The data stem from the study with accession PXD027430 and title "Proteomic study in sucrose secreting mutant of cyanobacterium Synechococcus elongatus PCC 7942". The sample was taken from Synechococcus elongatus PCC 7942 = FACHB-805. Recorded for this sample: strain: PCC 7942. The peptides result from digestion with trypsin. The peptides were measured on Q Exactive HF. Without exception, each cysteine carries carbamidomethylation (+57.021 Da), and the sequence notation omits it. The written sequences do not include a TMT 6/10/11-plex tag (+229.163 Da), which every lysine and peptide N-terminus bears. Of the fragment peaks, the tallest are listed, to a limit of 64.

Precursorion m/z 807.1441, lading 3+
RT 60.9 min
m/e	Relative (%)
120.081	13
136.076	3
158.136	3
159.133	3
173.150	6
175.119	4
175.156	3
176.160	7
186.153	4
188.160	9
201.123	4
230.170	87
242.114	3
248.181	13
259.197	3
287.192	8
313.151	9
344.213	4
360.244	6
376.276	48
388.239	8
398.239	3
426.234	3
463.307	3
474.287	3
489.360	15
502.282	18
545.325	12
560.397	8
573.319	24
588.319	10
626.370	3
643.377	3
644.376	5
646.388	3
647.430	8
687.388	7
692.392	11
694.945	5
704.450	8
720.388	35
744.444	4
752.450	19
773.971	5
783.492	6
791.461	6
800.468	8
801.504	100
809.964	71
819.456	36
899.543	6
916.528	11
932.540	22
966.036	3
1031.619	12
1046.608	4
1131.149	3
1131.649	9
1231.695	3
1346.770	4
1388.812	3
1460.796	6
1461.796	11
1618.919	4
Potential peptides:
#1 GTNAFVLVKDDPGSAIK (99%)
PTMs: only the fixed ones
Share of listed intensity explained: 80%
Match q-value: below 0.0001
Source protein: Large ribosomal subunit protein uL10 (rplJ, Q31QK5)
Taxon: Synechococcus elongatus
Measured neutral mass: 2418.410 Da
Stretches of unproven order: K9-D10
Matched peaks: y1 = 376.276, y2 = 489.360, y3 = 560.397, y4 = 647.430, y5 = 704.450, y6 = 801.504, y7 = 916.528, y9 = 1388.812, y10++ = 744.444, b1 = 287.192, b2 = 388.239, b3 = 502.282, b4 = 573.319, b5 = 720.388, b6 = 819.456, b7 = 932.540, b10++ = 752.450, b11 = 1618.919, b11++ = 809.964, b15++ = 966.036, y5-NH3++ = 344.213, y6-H2O = 783.492, a1 = 259.197, a2 = 360.244, a3 = 474.287, a4 = 545.325, a5 = 692.392, a6 = 791.461, int. PGS = 242.114, int. PGSA = 313.151, int. PGSAI = 426.234, int. KDD = 588.319, int. VKDD = 687.388, immonium F = 120.081, cleaved tag = 230.170